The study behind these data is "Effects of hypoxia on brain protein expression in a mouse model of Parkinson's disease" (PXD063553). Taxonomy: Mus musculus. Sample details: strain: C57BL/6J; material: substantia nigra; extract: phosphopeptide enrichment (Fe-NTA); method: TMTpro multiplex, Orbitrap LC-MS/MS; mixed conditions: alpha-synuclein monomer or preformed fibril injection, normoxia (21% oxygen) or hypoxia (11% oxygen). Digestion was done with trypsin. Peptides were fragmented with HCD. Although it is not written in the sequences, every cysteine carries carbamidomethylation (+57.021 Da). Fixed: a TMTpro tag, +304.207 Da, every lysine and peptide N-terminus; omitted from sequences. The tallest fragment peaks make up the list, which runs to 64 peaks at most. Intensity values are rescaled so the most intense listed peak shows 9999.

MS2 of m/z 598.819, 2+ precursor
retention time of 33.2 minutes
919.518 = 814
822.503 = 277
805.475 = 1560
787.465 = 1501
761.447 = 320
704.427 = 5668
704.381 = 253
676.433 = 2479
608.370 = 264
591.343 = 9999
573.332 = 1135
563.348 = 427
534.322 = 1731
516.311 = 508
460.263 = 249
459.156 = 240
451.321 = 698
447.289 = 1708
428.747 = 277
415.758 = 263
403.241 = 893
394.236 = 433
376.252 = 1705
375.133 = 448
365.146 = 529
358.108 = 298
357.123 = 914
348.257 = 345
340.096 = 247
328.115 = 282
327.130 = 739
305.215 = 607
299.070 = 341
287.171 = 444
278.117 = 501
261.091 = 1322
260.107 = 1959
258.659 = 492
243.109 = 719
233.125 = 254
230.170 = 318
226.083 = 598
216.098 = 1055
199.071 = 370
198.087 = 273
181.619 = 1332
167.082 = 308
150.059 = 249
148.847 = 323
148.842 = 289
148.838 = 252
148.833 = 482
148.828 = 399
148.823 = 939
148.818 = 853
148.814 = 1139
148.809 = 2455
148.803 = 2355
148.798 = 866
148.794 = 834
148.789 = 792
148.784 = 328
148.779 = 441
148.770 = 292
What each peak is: 150.059: y1+ +M; 278.117: y2+ +Q; 376.252: b1+ +A; 447.289: b2+ +A; 534.322: b3+ +S; 591.343: b4+ +G; 704.427: b5+ +I; 805.475: b6+ +T; 919.518: b7+ +N; 260.107: y2-H2O+; 261.091: y2-NH3+; 375.133: y3-NH3+; 516.311: b3-H2O+; 573.332: b4-H2O+; 787.465: b6-H2O+; 348.257: a1+; 563.348: a4+; 676.433: a5+; 198.087: TN-H2O internal; 216.098: TN internal; 243.109: NQ internal; 305.215: intact tag
Best candidate: AASGITNQM (prob. 99%)
PTMs: only the fixed ones
Calculated monoisotopic mass: 1195.6192 Da
Explained intensity: 60%
From protein: Dual specificity calcium/calmodulin-dependent 3',5'-cyclic nucleotide phosphodiesterase 1B (Pde1b, Q01065)
Residues: 499-507
Organism: Mus musculus
Specificity: one end was not made by the enzyme
Order not shown by the fragments: none